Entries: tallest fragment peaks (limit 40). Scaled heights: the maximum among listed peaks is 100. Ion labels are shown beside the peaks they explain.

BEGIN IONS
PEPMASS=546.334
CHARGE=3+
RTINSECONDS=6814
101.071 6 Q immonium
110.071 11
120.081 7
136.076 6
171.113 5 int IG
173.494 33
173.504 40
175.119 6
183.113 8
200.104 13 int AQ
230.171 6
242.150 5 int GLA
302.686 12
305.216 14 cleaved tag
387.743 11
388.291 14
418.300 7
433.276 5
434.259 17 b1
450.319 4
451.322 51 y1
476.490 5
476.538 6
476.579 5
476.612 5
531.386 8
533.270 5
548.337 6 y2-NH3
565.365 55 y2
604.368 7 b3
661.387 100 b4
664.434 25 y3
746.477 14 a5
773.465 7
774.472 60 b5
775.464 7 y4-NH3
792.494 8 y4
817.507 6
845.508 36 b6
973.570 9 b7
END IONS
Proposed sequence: [TMTpro]-EIGGLAQVNK[TMTpro]
P(correct): 99%
Mods: a TMTpro tag on the N-terminus and a TMTpro tag on K10
Chemical formula: C60[13C]14H127N15[15N]4O21
Theoretical neutral mass: 1635.9805 Da
Backbone bonds with an ion: 8 of 9
Source protein: AT-rich interactive domain-containing protein 1B (Arid1b, E9Q4N7)
Position in protein: 1166-1175
Precursor neutral mass: 1635.980 Da
Residues the ladder does not order: I2-G3

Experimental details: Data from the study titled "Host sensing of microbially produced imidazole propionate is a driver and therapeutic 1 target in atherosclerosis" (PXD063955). Taxonomy: Mus musculus. The proteins underwent trypsin digestion. These are HCD spectra acquired on Orbitrap Fusion.